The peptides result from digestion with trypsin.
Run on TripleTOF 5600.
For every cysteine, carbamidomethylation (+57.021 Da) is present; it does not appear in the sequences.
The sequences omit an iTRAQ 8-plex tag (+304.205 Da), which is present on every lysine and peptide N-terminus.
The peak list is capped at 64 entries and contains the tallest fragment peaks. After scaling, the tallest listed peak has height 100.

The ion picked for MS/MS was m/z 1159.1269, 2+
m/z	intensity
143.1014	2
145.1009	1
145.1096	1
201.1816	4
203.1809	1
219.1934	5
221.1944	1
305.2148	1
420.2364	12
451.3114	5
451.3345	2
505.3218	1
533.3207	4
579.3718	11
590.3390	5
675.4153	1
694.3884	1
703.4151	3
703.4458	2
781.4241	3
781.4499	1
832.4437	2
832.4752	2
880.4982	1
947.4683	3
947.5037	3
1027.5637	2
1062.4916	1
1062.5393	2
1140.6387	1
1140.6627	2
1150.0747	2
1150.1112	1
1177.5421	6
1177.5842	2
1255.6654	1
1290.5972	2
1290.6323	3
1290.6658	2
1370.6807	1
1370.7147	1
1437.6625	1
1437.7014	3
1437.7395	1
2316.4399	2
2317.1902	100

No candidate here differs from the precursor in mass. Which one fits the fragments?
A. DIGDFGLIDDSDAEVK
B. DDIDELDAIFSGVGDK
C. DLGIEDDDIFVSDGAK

C = DLGIEDDDIFVSDGAK. Matched b and y ions by option: 4 for A, 2 for B and 17 for C.

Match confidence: confident, 99%
Matched peaks: precursor (2317.1902), b1 (420.2364), y3 (579.3718), b8 (1177.5421), b3 (590.3390), y1 (451.3114), b2 (533.3207), y5 (781.4241), b4 (703.4151), b9 (1290.6323), b6 (947.5037), b10 (1437.7014), y8 (1140.6627), y7 (1027.5637), b7 (1062.5393), b5 (832.4752), y6 (880.4982), y9 (1255.6654), y10 (1370.7147), precursor-18^2 (1150.1112), a2 (505.3218), y4 (694.3884)